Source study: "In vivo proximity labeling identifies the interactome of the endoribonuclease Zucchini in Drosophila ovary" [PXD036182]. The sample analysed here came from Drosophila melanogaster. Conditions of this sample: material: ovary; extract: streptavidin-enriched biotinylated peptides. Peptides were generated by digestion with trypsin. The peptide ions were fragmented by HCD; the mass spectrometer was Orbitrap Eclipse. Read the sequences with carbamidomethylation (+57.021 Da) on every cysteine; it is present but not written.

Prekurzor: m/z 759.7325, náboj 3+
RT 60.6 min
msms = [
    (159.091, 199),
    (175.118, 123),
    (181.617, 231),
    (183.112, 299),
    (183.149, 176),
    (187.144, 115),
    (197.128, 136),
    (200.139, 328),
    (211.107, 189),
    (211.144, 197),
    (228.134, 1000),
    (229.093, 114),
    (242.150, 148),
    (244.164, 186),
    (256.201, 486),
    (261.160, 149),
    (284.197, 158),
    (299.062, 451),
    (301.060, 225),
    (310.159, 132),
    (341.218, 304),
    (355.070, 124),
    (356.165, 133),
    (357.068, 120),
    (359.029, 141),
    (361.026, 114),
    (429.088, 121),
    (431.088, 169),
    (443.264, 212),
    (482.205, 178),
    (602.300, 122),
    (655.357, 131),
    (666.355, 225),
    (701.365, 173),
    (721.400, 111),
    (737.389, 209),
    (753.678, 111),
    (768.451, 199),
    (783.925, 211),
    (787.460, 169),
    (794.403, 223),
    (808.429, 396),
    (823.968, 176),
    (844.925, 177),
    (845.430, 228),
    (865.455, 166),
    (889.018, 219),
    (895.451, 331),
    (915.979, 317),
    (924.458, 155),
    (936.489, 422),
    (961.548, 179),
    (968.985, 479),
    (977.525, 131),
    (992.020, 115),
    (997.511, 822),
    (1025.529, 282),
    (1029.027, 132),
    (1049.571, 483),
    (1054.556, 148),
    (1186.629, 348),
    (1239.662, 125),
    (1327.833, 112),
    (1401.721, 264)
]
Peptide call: LNLFTTWSQHLQAASIQYR
Match confidence: 99%
Modifications: none; Mass error: +2.4 ppm; Bond coverage: 13 of 18; Observed mass: 2276.176 Da
Identified fragments: 228.134 b2 | 1049.571 y9 | 968.985 y16^2 | 936.489 y8 | 808.429 y7 | 1186.629 y10 | 895.451 y15^2 | 200.139 a2 | 341.218 b3 | 1025.529 y17^2 | 1401.721 y12 | 845.430 y14^2 M+1 | 666.355 y5 | 794.403 y13^2 | 737.389 y6 | 159.091 imm(W) | 211.107 b2-NH3 | 844.925 y14^2 | 701.365 y12^2 | 261.160 int(LF) | 242.150 int(LQ) | 175.118 y1